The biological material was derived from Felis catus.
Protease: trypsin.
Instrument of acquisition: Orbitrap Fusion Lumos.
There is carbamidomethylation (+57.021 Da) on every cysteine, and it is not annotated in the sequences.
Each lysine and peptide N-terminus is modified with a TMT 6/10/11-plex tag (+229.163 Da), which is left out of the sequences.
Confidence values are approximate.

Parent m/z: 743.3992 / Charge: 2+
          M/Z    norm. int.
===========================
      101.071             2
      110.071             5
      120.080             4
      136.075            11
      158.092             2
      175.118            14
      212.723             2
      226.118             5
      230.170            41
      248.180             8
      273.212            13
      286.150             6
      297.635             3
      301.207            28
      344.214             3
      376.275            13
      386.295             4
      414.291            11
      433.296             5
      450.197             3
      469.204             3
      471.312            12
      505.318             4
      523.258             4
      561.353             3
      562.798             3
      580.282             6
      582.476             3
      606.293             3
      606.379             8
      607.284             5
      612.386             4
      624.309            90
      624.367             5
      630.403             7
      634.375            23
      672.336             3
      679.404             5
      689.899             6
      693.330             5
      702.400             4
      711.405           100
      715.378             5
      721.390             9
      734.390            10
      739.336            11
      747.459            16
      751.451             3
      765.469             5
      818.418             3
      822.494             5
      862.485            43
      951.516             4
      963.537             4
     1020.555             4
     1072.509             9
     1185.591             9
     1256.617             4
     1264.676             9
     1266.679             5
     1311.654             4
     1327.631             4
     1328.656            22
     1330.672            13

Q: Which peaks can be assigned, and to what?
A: 175.118: y1 +R; 523.258: y4 +GYQ; 624.309: y5 +T; 739.336: y6 +N(+0.98); 1072.509: y9 +GYL; 1185.591: y10 +I; 301.207: b1 +A; 414.291: b2 +I; 471.312: b3 +G; 634.375: b4 +Y; 747.459: b5 +L; 862.485: b6 +N(+0.98); 963.537: b7 +T; 1020.555: b8 +G; 158.092: y1-NH3; 286.150: y2-NH3; 606.293: y5-H2O; 607.284: y5-NH3; 273.212: a1; 386.295: a2; 606.379: a4; 734.390: prec-H2O²⁺; 450.197: internal TGYQ; 101.071: Imm-Q; 136.075: Imm-Y; 230.170: tag ion

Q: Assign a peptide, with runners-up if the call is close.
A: AIGYLN(+0.98)TGYQR
Chance of being right: 99%

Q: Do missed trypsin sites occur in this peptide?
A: No missed sites.